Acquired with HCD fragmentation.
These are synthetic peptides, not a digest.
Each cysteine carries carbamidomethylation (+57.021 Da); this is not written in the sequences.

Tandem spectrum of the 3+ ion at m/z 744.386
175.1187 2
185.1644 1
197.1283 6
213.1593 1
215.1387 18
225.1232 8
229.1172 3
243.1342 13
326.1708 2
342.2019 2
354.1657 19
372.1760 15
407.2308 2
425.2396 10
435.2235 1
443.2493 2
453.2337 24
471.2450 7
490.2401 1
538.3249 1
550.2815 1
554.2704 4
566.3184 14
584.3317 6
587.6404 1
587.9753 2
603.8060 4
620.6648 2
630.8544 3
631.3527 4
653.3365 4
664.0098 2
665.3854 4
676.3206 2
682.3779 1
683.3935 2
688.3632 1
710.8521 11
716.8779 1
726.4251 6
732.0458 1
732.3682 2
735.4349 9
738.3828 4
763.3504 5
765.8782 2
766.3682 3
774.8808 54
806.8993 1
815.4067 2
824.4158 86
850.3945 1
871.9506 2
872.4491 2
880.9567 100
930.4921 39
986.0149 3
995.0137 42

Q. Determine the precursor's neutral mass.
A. 2230.136 Da, where the mass equals 3 times (m/z − 1.00728).

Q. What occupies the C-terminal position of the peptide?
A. Arginine (R).

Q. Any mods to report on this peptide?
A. No, none.

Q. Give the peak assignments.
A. 175.1187 = y1, 490.2401 = y3, 676.3206 = y4, 763.3504 = y5, 554.2704 = y8^2, 603.8060 = y9^2, 653.3365 = y10^2, 710.8521 = y11^2, 774.8808 = y12^2, 824.4158 = y13^2, 880.9567 = y14^2, 930.4921 = y15^2, 620.6648 = y15^3, 995.0137 = y16^2, 243.1342 = b2, 372.1760 = b3, 471.2450 = b4, 584.3317 = b5, 683.3935 = b6, 765.8782 = y12-H2O^2, 766.3682 = y12-NH3^2, 815.4067 = y13-H2O^2, 871.9506 = y14-H2O^2, 872.4491 = y14-NH3^2, 986.0149 = y16-H2O^2, 225.1232 = b2-H2O, 354.1657 = b3-H2O, 453.2337 = b4-H2O, 566.3184 = b5-H2O, 665.3854 = b6-H2O, 682.3779 = b12-H2O^2, 215.1387 = a2, 443.2493 = a4, 738.3828 = p-H2O^3, 185.1644 = int(VL-CO), 213.1593 = int(VL), 229.1172 = int(EV), 342.2019 = int(LEV)

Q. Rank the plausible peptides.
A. ELEVLVQDVVRTSSWWER
Conf.: very high, 99%